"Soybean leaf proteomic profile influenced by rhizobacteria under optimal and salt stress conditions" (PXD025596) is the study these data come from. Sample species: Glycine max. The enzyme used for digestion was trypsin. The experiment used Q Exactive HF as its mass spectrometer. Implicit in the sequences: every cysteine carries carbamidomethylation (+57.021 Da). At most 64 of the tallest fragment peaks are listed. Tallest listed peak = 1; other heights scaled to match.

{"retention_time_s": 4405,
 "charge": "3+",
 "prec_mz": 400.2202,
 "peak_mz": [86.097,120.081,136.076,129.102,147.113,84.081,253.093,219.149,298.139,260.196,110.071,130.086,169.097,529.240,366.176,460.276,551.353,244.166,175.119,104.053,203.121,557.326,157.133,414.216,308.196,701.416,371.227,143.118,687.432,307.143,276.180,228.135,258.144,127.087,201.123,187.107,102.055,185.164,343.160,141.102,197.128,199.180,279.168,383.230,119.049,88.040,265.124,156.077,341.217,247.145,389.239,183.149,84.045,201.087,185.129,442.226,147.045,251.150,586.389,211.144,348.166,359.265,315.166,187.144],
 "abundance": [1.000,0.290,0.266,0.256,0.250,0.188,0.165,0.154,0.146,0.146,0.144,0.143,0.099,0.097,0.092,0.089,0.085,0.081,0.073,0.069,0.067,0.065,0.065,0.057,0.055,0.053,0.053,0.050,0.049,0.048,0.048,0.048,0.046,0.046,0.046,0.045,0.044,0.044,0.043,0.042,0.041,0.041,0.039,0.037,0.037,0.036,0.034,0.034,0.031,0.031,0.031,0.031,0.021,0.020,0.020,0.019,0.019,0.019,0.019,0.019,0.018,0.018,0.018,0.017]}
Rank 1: YLHDLPAEIK - very high
PTMs: none
Chemical formula: C56H87N13O16
Calculated mass: 1197.6394 Da
Bond coverage: 7 of 9
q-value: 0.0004
Source protein: Fe2OG dioxygenase domain-containing protein (C6T850)
Residues: 53-62
Taxon: Glycine max
Measured neutral mass: 1197.639 Da
Peak assignments: 147.113 y1; 260.196 y2; 389.239 y3; 460.276 y4; 557.326 y5; 279.168 y5²⁺; 414.216 b3; 529.240 b4; 265.124 b4²⁺; 129.102 y1-H2O; 130.086 y1-NH3; 371.227 y3-H2O; 141.102 PA-CO internal; 169.097 PA internal; 183.149 LP-CO internal; 201.087 AE internal; 211.144 LP internal; 251.150 LH internal; 253.093 HD internal; 298.139 PAE internal; 366.176 LHD internal; 84.045 imm. E-H2O; 84.081 imm. K-NH3; 86.097 imm. L/I; 88.040 imm. D; 102.055 imm. E; 110.071 imm. H; 136.076 imm. Y